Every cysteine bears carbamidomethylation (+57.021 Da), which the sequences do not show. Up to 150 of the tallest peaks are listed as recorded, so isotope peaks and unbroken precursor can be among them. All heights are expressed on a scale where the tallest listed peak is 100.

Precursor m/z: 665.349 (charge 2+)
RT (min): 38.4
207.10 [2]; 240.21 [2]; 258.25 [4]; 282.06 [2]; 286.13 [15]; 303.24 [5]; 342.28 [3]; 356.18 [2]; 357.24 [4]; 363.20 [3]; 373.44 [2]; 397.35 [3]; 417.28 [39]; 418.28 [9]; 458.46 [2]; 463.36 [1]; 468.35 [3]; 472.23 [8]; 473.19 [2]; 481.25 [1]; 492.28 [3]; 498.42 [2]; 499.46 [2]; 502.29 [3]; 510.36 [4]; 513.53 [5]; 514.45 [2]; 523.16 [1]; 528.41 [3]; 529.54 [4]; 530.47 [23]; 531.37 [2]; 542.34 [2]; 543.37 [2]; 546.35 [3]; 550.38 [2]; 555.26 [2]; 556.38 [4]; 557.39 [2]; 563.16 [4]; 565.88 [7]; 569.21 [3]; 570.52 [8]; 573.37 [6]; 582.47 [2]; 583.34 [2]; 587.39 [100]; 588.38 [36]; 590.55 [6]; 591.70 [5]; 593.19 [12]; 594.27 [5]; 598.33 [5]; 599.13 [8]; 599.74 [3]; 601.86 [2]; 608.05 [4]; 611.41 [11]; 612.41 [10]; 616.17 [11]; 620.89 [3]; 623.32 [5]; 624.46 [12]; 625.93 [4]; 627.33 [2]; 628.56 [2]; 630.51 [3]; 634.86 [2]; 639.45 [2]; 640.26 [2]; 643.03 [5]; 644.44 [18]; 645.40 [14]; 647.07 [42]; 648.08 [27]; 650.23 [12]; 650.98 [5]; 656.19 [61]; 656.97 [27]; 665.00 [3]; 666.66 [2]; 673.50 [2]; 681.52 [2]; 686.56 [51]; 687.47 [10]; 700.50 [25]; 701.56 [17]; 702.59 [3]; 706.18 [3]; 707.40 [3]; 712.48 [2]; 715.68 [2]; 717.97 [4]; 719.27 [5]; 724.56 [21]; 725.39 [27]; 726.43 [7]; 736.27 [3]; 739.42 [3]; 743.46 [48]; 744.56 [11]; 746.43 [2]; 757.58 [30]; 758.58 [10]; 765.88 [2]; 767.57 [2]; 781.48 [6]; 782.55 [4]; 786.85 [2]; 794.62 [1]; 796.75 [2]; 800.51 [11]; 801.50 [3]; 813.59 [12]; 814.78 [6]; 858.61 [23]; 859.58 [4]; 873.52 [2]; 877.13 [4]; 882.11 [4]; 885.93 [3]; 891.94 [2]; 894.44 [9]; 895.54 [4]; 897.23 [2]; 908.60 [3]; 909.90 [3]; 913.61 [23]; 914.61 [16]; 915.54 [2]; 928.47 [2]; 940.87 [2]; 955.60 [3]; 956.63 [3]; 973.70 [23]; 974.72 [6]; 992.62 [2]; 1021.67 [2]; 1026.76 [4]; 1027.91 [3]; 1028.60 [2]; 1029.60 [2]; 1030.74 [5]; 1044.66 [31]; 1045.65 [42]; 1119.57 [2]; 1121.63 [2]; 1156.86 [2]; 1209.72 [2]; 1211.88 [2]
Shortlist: {"VWADTAVGLNQR": "confident, 99%"}
Molecular formula: C58H92N18O18
Monoisotopic mass: 1328.6837 Da
Intensity explained: 53%
Bond coverage: 10 of 11
From protein: Inosineuridine preferring nucleoside hydrolase family protein (ACA1_391430, L8GQ41)
Residues: 147-158
Protein's organism: Acanthamoeba castellanii
Neutral mass: 1328.683 Da
Fragment matches:
mz,ion
303.24,y2
417.28,y3
530.47,y4
587.39,y5
686.56,y6
757.58,y7
858.61,y8
973.70,y9
1044.66,y10
616.17,y11²⁺
286.13,b2
357.24,b3
573.37,b5
644.44,b6
743.46,b7
800.51,b8
913.61,b9
955.60,y9-H2O
725.39,b7-H2O
258.25,a2
656.19,parent-H2O²⁺
418.28,y3 13C
531.37,y4 13C
588.38,y5 13C
687.47,y6 13C
726.43,b7-H2O 13C
744.56,b7 13C
758.58,y7 13C
801.50,b8 13C
859.58,y8 13C
914.61,b9 13C
974.72,y9 13C

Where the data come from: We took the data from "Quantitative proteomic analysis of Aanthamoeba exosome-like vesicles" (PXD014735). Sample source (organism): Acanthamoeba castellanii. EVs isolated from cell-free PYG culture medium by centrifugation and exosome isolation reagent; 10 µg protein reduced, alkylated, trypsin digested in solution, desalted; nanoLC-LTQ-Orbitrap, CID, label-free. Sample details: strain: ATCC 30010; material: extracellular vesicles from culture supernatant; medium: PYG medium (proteose peptone yeast extract glucose); extract: exosome-like vesicle protein, trypsin digest, desalted. The proteins underwent trypsin digestion. Instrument = LTQ Orbitrap; fragmentation = CID. Expect fragment mass errors of up to 0.5 m/z.